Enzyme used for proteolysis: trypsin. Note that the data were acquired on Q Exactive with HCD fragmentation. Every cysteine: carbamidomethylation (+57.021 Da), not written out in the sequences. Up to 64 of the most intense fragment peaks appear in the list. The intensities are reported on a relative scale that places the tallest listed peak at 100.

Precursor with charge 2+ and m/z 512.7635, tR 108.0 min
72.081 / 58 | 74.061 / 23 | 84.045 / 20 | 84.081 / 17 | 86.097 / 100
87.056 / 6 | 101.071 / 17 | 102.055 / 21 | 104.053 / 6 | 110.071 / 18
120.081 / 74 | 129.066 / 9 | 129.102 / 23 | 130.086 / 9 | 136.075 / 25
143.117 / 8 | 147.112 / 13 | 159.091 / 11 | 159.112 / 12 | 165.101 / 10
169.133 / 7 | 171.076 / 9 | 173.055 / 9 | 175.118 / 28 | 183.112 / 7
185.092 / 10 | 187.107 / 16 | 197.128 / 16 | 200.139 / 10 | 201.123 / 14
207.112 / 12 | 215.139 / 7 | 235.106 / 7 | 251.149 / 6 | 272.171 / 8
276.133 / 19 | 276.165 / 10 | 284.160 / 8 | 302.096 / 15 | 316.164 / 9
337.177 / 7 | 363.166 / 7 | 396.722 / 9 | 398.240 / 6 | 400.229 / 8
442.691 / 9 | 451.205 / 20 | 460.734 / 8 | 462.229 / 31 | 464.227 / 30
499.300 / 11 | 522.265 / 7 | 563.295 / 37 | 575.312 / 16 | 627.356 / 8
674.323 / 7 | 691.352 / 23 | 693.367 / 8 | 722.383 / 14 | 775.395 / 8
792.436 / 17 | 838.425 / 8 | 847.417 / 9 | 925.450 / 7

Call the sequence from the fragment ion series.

Precursor: m/z 512.7635; charge: 2+; neutral mass: 1023.512 Da.

Here is the y series, read from the C-terminus and starting from water plus a proton (19.018):
y1 175.118: +156.100 = R
y 464.227: +289.109 = an open gap
y 563.295: +99.068 = V
y 691.352: +128.057 = Q
y 838.425: +147.073 = F
y 925.450: +87.025 = S
From the last y ion to the whole peptide (MH+): 99.07 = V

Reading from the N-terminal end, the b series starts at a proton (1.007):
b2 187.107: +186.100 = a gap that may be S + V (this step gives no order)
b4 462.229: +275.122 = a gap that may be F + Q, or K + M(+15.99) (this step gives no order)

Reading, N- to C-terminus: VSFQV<gap 289.109>R (unresolved stretches are given as masses).

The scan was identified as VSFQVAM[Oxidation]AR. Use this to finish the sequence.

The gap of 289.109 is AM[Oxidation]A, calculated 289.110.
Peptide mass: 1023.517 Da (calculated).

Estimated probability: 99%
Fragment annotation: 72.081 is V immonium; 84.045 is Q-NH3 immonium; 101.071 is Q immonium; 104.053 is M immonium; 120.081 is F immonium; 159.112 is a2; 175.118 is y1; 187.107 is b2; 316.164 is b3-H2O; 363.166 is internal-SFQ; 400.229 is y4-CH4SO; 462.229 is b4; 464.227 is y4; 499.300 is y5-CH4SO; 563.295 is y5; 627.356 is y6-CH4SO; 674.323 is y6-NH3; 691.352 is y6; 838.425 is y7; 925.450 is y8